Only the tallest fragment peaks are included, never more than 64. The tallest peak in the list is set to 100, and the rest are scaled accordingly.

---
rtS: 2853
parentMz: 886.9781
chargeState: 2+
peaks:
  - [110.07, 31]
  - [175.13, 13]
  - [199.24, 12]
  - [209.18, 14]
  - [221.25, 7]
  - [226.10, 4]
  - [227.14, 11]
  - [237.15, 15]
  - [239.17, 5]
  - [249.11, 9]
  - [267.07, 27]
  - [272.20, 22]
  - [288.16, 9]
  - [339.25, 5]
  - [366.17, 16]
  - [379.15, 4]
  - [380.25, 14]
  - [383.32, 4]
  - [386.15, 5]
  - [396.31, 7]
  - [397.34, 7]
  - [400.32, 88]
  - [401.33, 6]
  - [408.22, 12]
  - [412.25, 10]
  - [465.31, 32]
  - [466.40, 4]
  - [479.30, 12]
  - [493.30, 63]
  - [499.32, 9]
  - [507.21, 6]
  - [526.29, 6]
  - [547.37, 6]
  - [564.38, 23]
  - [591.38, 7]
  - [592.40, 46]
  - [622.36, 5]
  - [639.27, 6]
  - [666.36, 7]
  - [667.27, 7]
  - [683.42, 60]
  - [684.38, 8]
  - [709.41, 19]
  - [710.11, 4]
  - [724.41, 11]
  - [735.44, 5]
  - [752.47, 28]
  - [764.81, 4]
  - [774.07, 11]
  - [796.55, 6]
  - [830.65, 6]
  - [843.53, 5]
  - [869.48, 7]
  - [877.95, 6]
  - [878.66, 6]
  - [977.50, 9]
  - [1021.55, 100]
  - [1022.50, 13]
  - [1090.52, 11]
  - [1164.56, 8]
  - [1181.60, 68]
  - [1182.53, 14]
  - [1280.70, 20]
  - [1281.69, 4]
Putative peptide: ILEHVC[Carbamidomethyl]PQIPADKPR
Confidence: 50%
Other contenders: ILEHVC[Carbamidomethyl]PQLPADKPR - 50%
Neutral mass: 1771.942 Da
Peak identities for the first candidate: imm. H 110.07, y1 175.13, a2 199.24, b2-18 209.18, b2 227.14, y2 272.20, b3-17 339.25, y3-17 383.32, y3 400.32, y3 isotope 401.33, a4 465.31, b4 493.30, a5 564.38, y10^2+ 591.38, b5 592.40, y6-17 666.36, y6 683.42, y6 isotope 684.38, y12^2+ 709.41, a6 724.41, b6 752.47, y13^2+ 774.07, y7 796.55, y14^2+ 830.65, p-18^2+ 877.95, b8 977.50, y9 1021.55, y9 isotope 1022.50, b9 1090.52, y10-17 1164.56, y10 1181.60, y10 isotope 1182.53, y11 1280.70, y11 isotope 1281.69

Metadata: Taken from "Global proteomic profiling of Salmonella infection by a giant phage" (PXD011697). The sample under study is from Salmonella phage SPN3US. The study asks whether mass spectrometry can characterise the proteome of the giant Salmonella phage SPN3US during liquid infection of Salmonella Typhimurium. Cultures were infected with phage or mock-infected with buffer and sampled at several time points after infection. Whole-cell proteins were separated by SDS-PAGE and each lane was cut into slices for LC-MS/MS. The sample: material: cells; medium: M9CA medium with glucose. Proteolysis: trypsin. Instrument | Orbitrap Fusion Lumos. The fragment scans are low resolution (about ±0.5 m/z).